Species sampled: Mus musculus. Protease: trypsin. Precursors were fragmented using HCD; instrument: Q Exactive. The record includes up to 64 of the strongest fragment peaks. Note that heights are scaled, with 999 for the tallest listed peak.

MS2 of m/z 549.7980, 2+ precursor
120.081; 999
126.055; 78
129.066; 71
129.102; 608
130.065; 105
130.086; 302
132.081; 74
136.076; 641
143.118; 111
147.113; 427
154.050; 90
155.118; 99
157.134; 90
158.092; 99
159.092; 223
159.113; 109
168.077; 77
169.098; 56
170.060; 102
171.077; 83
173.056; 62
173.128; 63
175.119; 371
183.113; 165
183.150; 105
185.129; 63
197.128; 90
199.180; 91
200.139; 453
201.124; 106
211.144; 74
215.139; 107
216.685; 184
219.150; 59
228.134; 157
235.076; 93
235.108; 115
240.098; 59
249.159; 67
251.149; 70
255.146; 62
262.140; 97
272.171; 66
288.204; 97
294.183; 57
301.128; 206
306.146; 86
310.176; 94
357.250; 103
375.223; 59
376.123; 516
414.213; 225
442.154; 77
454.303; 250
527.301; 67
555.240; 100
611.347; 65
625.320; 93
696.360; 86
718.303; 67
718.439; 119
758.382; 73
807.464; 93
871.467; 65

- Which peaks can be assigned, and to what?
  147.11	y1
310.18	y2
611.35	y5
758.38	y6
871.47	y7
228.13	b2
129.10	y1-H2O
130.09	y1-NH3
807.46	y7-CH4SO
200.14	a2
136.08	imm(Y)

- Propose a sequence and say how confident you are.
  NLLM[+15.9949]STLYK, probability 0.99